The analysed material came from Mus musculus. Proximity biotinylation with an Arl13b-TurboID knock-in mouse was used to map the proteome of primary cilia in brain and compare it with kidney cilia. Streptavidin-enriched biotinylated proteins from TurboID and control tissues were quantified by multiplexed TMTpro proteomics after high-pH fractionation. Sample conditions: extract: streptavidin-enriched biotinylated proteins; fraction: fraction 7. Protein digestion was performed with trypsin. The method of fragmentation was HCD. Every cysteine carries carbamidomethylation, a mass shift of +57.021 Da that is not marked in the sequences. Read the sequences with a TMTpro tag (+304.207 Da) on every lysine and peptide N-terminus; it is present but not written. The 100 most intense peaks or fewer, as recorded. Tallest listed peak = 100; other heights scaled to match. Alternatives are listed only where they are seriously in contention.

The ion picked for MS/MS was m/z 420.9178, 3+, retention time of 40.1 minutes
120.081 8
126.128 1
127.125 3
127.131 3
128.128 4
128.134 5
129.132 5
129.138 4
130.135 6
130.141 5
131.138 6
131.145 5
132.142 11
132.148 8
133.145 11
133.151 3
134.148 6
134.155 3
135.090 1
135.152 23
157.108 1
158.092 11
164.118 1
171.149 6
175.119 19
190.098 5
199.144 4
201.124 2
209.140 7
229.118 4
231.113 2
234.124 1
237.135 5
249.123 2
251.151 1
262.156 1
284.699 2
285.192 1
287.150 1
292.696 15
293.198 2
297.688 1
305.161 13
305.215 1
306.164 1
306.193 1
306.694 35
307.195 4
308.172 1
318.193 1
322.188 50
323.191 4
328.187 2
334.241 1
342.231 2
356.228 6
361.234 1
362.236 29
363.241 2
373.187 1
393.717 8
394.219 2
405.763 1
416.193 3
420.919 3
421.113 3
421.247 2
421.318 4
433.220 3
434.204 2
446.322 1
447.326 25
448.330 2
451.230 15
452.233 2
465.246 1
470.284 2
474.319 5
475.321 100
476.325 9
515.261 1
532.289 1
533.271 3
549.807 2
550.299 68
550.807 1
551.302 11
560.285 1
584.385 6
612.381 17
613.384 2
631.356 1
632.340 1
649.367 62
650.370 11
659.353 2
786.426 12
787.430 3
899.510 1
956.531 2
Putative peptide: GLHVVEFR (confident, 99%)
Calculated monoisotopic mass: 1259.7311 Da
Protein's organism: Mus musculus
Neutral mass: 1259.732 Da
Residues whose order the peaks leave open: none
Ion assignments: 175.12: y1+ +R, 322.19: y2+ +F, 451.23: y3+ +E, 550.30: y4+ +V, 649.37: y5+ +V, 786.43: y6+ +H, 393.72: y6++, 899.51: y7+ +L, 362.24: b1+ +G, 475.32: b2+ +L, 612.38: b3+ +H, 306.69: b3++, 356.23: b4++ +V, 405.76: b5++ +V, 470.28: b6++ +E, 157.11: y1-H2O+, 158.09: y1-NH3+, 305.16: y2-NH3+, 433.22: y3-H2O+, 434.20: y3-NH3+, 532.29: y4-H2O+, 533.27: y4-NH3+, 631.36: y5-H2O+, 632.34: y5-NH3+, 297.69: b3-H2O++, 334.24: a1+, 447.33: a2+, 584.39: a3+, 420.92: precursor+++, 171.15: int. VV-CO, 199.14: int. VV, 201.12: int. VE-CO, 209.14: int. HV-CO, 229.12: int. VE, 237.14: int. HV, 251.15: int. LH, 328.19: int. VVE, 465.25: int. HVVE, 120.08: Imm-F, 305.22: tag ion, 126.13: tag reporter, 127.13: tag reporter, 127.13: tag reporter, 128.13: tag reporter, 128.13: tag reporter, 129.13: tag reporter, 129.14: tag reporter, 130.14: tag reporter, 130.14: tag reporter, 131.14: tag reporter, 131.15: tag reporter, 132.14: tag reporter, 132.15: tag reporter, 133.15: tag reporter, 133.15: tag reporter, 134.15: tag reporter, 134.16: tag reporter, 135.15: tag reporter, 306.16: y2-NH3+ 13C, 307.20: b3++ 13C, 323.19: y2+ 13C, 363.24: b1+ 13C, 394.22: y6++ 13C, 448.33: a2+ 13C, 452.23: y3+ 13C, 476.33: b2+ 13C, 551.30: y4+ 13C, 613.38: b3+ 13C, 650.37: y5+ 13C, 787.43: y6+ 13C